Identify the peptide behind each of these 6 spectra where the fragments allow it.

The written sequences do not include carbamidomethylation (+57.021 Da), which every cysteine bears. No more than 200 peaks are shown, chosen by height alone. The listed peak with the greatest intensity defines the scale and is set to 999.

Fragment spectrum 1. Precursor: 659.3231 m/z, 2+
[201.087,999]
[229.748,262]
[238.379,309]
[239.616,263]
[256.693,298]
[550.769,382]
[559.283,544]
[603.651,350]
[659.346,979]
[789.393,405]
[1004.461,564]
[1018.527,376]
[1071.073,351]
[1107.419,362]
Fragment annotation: 789.393 = y10 | 1004.461 = y12 | 559.283 = y13^2 | 201.087 = b2 | 550.769 = y13-NH3^2
Assignment: AELNTGDGGGGKGGK
Certainty: 60%

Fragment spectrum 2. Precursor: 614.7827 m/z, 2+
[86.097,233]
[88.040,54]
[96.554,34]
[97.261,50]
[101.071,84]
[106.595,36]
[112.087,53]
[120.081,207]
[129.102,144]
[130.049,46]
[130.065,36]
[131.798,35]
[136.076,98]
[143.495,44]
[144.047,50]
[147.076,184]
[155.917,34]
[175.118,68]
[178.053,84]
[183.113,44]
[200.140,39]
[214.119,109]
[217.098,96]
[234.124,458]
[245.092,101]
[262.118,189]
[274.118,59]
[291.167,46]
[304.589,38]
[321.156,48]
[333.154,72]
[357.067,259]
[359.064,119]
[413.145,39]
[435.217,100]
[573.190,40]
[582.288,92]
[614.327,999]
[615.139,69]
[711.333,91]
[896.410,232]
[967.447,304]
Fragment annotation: 291.167 = y3 | 435.217 = y5 | 582.288 = y6 | 711.333 = y7 | 896.410 = y9 | 967.447 = y10 | 262.118 = b2 | 333.154 = b3 | 129.102 = y1-H2O | 245.092 = b2-NH3 | 234.124 = a2 | 101.071 = Imm-Q | 120.081 = Imm-F
Assignment: NFAGQEFGSGSK
Certainty: 99%
Molecular formula: C53H77N15O19
Error: -1.0 ppm
Explained intensity: 41%

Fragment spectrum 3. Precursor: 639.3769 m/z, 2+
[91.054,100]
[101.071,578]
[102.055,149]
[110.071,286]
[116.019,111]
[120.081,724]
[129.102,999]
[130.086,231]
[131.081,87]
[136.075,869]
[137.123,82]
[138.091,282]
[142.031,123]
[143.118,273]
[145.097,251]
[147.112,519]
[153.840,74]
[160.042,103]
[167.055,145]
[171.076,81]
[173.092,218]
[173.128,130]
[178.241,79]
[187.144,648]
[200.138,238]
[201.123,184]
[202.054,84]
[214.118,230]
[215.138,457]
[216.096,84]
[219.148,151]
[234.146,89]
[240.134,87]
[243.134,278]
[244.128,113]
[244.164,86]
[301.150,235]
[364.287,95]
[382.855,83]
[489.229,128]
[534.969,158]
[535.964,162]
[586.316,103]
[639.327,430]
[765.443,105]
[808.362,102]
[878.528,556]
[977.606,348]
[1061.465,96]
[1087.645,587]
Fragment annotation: 147.112 = y1 | 765.443 = y6 | 878.528 = y7 | 977.606 = y8 | 173.092 = b2 | 301.150 = b3 | 129.102 = y1-H2O | 130.086 = y1-NH3 | 1087.645 = y9-H2O | 145.097 = a2 | 101.071 = Imm-Q | 136.075 = Imm-Y
Assignment: TAQVLVDYLKK
Certainty: 99%
Molecular formula: C59H100N14O17
Error: +0.1 ppm
Explained intensity: 44%

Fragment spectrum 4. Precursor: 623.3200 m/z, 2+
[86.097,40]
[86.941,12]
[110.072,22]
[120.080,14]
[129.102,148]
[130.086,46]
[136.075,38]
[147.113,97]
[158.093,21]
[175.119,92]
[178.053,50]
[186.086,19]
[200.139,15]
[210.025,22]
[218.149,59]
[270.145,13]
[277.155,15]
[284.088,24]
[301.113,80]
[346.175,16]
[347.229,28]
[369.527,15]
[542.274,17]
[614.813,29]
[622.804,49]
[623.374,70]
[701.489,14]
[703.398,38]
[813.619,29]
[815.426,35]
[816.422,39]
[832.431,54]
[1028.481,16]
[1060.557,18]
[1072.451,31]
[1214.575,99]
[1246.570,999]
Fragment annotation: 147.113 = y1 | 218.149 = y2 | 703.398 = y6 | 832.431 = y7 | 1060.557 = y9 | 186.086 = b2 | 301.113 = b3 | 1028.481 = b9 | 129.102 = y1-H2O | 130.086 = y1-NH3 | 200.139 = y2-H2O | 815.426 = y7-NH3 | 284.088 = b3-NH3 | 158.093 = a2 | 614.813 = p-NH3^2 | 86.097 = Imm-L/I
Assignment: ANDLEKEVEAK
Certainty: 99%
Molecular formula: C52H88N14O21
Error: +0.5 ppm
Explained intensity: 30%

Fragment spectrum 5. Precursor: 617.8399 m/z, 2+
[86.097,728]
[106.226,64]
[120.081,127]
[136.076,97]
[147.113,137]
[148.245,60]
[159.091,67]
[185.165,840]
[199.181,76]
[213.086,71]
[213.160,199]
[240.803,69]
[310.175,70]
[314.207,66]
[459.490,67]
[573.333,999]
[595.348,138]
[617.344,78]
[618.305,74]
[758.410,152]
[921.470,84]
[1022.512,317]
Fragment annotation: 147.113 = y1 | 310.175 = y2 | 595.348 = y5 | 758.410 = y6 | 921.470 = y7 | 1022.512 = y8 | 213.160 = b2 | 314.207 = b3 | 185.165 = a2 | 86.097 = Imm-L/I | 136.076 = Imm-Y
Assignment: VITYYTALYK
Certainty: 99%
Molecular formula: C61H91N11O16
Error: +0.6 ppm
Explained intensity: 62%

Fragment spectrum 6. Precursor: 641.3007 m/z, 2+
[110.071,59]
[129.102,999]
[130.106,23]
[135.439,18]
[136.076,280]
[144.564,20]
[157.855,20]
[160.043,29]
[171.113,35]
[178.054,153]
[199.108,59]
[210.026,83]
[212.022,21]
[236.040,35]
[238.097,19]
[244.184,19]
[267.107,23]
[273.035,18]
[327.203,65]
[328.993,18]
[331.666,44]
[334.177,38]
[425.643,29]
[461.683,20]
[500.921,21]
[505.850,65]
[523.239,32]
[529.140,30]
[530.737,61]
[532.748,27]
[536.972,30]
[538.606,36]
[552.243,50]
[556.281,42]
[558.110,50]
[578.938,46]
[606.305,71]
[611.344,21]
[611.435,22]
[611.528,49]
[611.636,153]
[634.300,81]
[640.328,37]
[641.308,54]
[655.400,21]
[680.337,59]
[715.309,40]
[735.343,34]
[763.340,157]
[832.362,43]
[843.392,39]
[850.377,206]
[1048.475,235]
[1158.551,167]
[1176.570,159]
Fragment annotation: 606.305 = b5 | 850.377 = b7 | 129.102 = y1-H2O | 832.362 = b7-H2O | 136.076 = Imm-Y | 130.106 = y1-H2O 13C
Assignment: DLYITDENGNK
Certainty: 60%

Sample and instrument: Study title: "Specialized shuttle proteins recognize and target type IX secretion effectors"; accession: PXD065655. Origin (species): Flavobacterium johnsoniae. Protease for the digest: trypsin. Acquired on Q Exactive Plus. Processing: isotope clusters collapsed and converted to charge 1; other peaks left as measured.